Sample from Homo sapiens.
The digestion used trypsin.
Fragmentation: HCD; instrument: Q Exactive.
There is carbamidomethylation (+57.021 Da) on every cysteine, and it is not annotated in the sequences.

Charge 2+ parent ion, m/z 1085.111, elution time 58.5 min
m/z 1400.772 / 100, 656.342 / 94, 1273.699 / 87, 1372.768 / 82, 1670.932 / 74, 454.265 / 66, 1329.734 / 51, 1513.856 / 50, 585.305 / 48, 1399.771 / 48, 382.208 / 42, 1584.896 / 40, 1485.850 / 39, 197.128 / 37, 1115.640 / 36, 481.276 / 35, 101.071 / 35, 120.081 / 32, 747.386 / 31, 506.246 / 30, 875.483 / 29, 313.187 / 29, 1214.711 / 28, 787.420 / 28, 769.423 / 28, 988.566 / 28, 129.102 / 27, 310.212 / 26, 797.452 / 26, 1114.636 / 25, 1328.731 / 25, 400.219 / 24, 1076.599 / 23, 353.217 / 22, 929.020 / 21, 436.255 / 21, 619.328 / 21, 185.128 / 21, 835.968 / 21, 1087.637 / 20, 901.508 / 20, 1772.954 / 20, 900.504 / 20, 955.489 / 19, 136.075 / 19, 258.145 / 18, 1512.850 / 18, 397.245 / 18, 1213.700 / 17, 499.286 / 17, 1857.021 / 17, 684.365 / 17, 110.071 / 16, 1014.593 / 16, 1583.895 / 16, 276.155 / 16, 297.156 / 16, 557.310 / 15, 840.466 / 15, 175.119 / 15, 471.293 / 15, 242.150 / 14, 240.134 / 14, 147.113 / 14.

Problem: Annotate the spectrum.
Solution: 101.071: Imm-Q; 129.102: y1-H2O; 147.113: y1; 185.128: b2; 258.145: y2-H2O; 276.155: y2; 313.187: b3; 382.208: b4-H2O; 400.219: b4; 471.293: a5; 481.276: b5-H2O; 499.286: b5; 506.246: y4; 619.328: y5; 684.365: b7; 747.386: y6; 797.452: b8; 835.968: y15++; 875.483: y7; 929.020: y17++; 988.566: y8; 1076.599: prec-NH3++; 1087.637: y9; 1273.699: y11; 1372.768: y12; 1485.850: y13; 1670.932: y15; 1857.021: y17

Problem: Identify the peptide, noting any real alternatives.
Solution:
- ALQSVGQIVGEVLKQLTEEK: 99%

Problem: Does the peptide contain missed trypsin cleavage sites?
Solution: Cleavage did not occur after K14; the total is 1.

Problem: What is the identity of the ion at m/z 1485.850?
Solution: The signal at m/z 1485.850 is annotated y13: the last 13 residues (IVGEVLKQLTEEK), charge 1+.